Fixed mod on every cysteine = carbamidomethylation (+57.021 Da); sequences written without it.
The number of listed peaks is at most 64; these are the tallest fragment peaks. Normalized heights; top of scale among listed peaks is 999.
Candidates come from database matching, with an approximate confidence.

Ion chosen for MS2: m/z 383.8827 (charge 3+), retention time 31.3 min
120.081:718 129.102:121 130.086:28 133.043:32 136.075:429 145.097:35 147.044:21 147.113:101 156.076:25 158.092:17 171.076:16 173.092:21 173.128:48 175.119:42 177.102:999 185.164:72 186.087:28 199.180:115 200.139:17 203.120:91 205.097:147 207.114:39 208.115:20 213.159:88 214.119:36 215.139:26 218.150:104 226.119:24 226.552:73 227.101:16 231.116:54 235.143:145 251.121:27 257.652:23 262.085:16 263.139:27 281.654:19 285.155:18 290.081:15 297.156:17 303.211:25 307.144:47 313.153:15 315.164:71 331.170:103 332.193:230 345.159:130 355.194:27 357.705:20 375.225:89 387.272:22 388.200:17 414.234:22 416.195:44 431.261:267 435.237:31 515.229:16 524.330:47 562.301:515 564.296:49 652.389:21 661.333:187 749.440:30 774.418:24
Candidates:
1. YVIIPEKCK (prob. 99%)
Mods: only the fixed ones
Chemical formula: C53H88N12O14S
From protein: 4Fe-4S dicluster domain-containing protein (CBS1_01715, A0ABX5QUE9)
Species: Fervidobacterium changbaicum
Neutral mass: 1148.626 Da
Order taken from the database: Y1-V2, P5-E6
Annotated peaks:
imm(Y)	136.075
y5	661.333
a2	235.143
y1-H2O	129.102
y5++	331.170
y1	147.113
y2	307.144
imm(C(cam))	133.043
y3	435.237
y1-NH3	130.086
b2	263.139
y6	774.418

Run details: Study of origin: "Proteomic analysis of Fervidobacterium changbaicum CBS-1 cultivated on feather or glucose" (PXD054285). Sample origin: Fervidobacterium changbaicum. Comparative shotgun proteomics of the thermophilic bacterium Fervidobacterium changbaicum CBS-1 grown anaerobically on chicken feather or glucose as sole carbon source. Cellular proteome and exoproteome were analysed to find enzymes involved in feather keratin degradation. Bead-beating protein extraction, short SDS-PAGE migration, single band excision, cysteine alkylation, trypsin digestion; Exploris 480 data-dependent acquisition, label-free spectral counting. Sample conditions: strain: CBS-1; genome: CP026721. The proteins underwent trypsin digestion. Run on Orbitrap Exploris 480.